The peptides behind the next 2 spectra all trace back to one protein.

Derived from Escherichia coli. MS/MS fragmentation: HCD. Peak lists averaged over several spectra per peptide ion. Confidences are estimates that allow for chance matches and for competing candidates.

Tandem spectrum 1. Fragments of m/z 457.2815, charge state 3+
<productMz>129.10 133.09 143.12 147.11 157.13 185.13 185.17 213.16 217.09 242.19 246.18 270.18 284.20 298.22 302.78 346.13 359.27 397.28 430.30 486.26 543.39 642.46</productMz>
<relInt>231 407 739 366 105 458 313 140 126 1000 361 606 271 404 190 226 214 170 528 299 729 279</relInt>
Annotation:
* 147.11 = y1 +K
* 246.18 = y2 +V
* 359.27 = y3 +L
* 430.30 = y4 +A
* 543.39 = y5 +I
* 642.46 = y6 +V
* 270.18 = b2 +[Carbamidomethyl]-LV
* 486.26 = b4 +TD
* 129.10 = y1-H2O
* 143.12 = a1
* 242.19 = a2
* 157.13 = int(IA-CO)
* 185.13 = int(IA)
* 185.17 = int(LV-CO)
* 213.16 = int(LV)
* 217.09 = int(TD)
* 284.20 = int(VIA)
* 298.22 = int(IAL)
* 346.13 = int(TDE)
* 397.28 = int(LVIA)
First choice: [Carbamidomethyl]-LVTDELVIALVK (0.85) / LVTD[Carbamidomethyl]ELVIALVK (0.10)

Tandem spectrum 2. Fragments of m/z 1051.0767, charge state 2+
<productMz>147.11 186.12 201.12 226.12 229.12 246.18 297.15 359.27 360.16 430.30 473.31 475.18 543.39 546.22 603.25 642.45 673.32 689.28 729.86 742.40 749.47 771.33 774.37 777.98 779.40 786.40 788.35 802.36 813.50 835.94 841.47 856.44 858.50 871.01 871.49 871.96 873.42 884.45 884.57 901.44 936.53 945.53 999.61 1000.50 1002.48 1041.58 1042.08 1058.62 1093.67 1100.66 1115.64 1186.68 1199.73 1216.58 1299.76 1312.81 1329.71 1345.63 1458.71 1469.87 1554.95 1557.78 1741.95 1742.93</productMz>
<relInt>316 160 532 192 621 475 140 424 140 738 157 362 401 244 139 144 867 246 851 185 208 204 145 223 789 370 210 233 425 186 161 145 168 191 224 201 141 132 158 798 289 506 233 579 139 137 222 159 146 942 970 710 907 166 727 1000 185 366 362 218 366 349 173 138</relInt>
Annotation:
* 147.11 = y1 +K
* 246.18 = y2 +V
* 359.27 = y3 +L
* 430.30 = y4 +A
* 543.39 = y5 +I
* 642.45 = y6 +V
* 999.61 = y9 +DEL
* 1100.66 = y10 +T
* 1199.73 = y11 +V
* 1312.81 = y12 +L
* 871.49 = y16++
* 229.12 = b2 +DI
* 360.16 = b3 +M
* 475.18 = b4 +D
* 546.22 = b5 +A
* 603.25 = b6 +G
* 771.33 = b7-H2O
* 201.12 = a2
* 1042.08 = prec-H2O++
First choice: DIMDAGK[Carboxymethyl]LVTDELVIALVK (0.99)

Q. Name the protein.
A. Adenylate kinase (adk, P69441).

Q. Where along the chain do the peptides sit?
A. DIMDAGKLVTDELVIALVK (51-69), LVTDELVIALVK (58-69).

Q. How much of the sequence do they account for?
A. Of 214 residues, they cover 19 (9%).